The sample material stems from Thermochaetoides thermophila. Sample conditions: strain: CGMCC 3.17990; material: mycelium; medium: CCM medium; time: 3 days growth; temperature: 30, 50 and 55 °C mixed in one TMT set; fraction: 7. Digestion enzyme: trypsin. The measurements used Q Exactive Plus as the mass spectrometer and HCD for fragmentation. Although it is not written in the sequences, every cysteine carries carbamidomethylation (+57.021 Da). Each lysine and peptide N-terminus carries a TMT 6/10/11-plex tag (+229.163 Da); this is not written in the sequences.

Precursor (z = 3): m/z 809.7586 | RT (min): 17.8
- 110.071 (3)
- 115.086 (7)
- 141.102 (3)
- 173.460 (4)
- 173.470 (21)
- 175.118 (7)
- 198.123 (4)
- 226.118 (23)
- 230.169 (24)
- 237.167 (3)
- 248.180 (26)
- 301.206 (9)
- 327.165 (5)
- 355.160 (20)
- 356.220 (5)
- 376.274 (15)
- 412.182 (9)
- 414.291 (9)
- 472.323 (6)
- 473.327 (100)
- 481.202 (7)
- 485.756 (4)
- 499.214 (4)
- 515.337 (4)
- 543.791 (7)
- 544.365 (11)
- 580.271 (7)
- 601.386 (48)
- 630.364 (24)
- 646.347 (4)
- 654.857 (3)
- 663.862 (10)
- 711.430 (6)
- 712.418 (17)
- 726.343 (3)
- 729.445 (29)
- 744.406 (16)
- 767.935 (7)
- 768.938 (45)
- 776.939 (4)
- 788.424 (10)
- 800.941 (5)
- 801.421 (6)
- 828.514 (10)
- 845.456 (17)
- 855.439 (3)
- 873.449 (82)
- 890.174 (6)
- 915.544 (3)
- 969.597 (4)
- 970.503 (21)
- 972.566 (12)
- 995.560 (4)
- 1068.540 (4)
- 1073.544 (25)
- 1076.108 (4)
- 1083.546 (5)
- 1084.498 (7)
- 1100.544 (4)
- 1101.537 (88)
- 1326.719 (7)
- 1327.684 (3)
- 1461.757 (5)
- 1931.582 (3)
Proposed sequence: AITDNEPMPQEGSVQGAPK, probability 99%
Modified residues: only the fixed ones | Molecular formula: C98[13C]8H173N25[15N]2O35S | Calculated monoisotopic mass: 2426.2517 Da | Precursor mass error: +0.9 ppm | Share of listed intensity explained: 72% | Cleavages seen: 16 of 18 | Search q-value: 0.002 | From protein: Serine/threonine-protein phosphatase 2A activator (CTHT_0042360, G0SAI0) | Location: 283-301 | Protein's organism: Chaetomium thermophilum | Measured neutral mass: 2426.254 Da | Order taken from the database: P9-E11
Annotation: y1 = 376.274; y2 = 473.327; y2^2 = 237.167; y3 = 544.365; y4 = 601.386; y5 = 729.445; y6 = 828.514; y7 = 915.544; y8 = 972.566; y11 = 1326.719; y11^2 = 663.862; b1 = 301.206; b2 = 414.291; b3 = 515.337; b4 = 630.364; b5 = 744.406; b6 = 873.449; b7 = 970.503; b8 = 1101.537; y5-NH3 = 712.418; y11-H2O^2 = 654.857; b6-H2O = 855.439; a6 = 845.456; a8 = 1073.544; internal PQ-CO = 198.123; internal PQ = 226.118; internal PQE = 355.160; internal PQEG = 412.182; internal PQEGS = 499.214; intact tag = 230.169